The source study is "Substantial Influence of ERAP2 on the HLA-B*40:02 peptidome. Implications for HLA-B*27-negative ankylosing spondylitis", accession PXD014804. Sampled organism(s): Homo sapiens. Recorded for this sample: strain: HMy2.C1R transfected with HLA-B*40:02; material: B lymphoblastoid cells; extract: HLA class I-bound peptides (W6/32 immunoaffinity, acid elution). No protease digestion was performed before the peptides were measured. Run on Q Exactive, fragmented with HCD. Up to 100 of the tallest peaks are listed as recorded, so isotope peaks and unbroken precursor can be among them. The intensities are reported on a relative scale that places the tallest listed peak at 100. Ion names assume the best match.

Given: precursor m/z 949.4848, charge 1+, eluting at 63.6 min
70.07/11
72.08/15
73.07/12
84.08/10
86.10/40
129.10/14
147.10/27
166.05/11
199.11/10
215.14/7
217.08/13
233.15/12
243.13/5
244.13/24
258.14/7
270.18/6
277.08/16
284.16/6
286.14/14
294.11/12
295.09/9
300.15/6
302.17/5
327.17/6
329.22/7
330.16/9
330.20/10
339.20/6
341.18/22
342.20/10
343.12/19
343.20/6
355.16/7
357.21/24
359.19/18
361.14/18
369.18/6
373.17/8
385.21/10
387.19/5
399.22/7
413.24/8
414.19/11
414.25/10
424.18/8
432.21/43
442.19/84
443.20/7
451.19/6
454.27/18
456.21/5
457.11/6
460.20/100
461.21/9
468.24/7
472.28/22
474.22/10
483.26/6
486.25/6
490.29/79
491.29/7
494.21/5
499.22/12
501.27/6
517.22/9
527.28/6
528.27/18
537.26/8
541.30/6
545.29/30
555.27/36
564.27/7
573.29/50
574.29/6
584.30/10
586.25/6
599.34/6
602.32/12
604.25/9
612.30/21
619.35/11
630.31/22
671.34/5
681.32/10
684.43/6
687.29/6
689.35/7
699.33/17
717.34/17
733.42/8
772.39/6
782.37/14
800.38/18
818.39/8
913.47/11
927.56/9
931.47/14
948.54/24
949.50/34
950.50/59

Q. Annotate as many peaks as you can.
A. 460.20: b5, 442.19: b5-H2O, 490.29: y5, 573.29: b6, 432.21: a5, 86.10: Imm-L/I, 555.27: b6-H2O, 545.29: a6, 244.13: internal SGV, 357.21: internal SGVI, 630.31: b7, 472.28: y5-H2O, 612.30: b7-H2O, 800.38: b9-H2O, 361.14: b4, 359.19: y4-H2O, 717.34: b8, 699.33: b8-H2O, 72.08: Imm-V, 931.47: prec-H2O, 217.08: b2, 233.15: y2, 461.21: b5 isotope, 818.39: b9, 373.17: internal ESGV, 443.20: b5-H2O isotope, 215.14: y2-H2O, 491.29: y5 isotope, 258.14: internal IGS, 689.35: a8, 270.18: internal GVI, 574.29: b6 isotope, 302.17: y3-H2O

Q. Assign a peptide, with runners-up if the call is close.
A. SESGVIGSTL
Conf.: 99%

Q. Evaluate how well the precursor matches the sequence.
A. m/z (calc) = 949.4837; error = +1.2 ppm.

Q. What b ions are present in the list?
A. b2, b4, b5, b6, b7, b8 and b9.